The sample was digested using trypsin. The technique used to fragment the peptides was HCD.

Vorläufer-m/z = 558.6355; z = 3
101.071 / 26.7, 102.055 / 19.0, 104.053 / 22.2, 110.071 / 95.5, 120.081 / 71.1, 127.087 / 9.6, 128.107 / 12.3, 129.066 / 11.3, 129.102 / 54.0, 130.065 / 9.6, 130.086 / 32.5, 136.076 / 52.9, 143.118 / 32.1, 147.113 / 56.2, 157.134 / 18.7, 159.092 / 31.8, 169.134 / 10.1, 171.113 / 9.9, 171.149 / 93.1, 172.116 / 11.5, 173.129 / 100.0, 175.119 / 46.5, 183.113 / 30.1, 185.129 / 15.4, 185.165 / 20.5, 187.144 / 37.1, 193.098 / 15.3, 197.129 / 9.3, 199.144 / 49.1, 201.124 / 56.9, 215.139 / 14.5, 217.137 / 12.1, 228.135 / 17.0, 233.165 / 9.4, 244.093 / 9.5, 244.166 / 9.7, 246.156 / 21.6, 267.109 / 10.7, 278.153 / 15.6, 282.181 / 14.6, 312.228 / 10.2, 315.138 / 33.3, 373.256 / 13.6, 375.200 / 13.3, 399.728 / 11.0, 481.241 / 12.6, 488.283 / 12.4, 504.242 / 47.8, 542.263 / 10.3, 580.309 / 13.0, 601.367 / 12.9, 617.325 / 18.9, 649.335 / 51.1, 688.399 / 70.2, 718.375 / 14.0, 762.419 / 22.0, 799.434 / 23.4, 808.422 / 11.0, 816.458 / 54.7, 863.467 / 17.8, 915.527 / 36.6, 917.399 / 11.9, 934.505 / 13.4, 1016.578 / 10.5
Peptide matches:
1. VVIAGDGQATLGNTVMK, probability 0.99
Molecular formula: C71H124N20O24S
Bond coverage: 8 of 16
Neutral mass: 1672.885 Da
Cleavage: one end was not made by the enzyme
Residues whose order the peaks leave open: A4-Q8, G12-V15
Ions assigned: [(101.071, "imm Q"), (104.053, "imm M"), (129.102, "y1-H2O"), (130.086, "y1-NH3"), (147.113, "y1"), (171.149, "a2"), (199.144, "b2"), (244.093, "internal AGD"), (278.153, "y2"), (312.228, "b3"), (649.335, "y6"), (762.419, "y7"), (863.467, "y8"), (934.505, "y9")]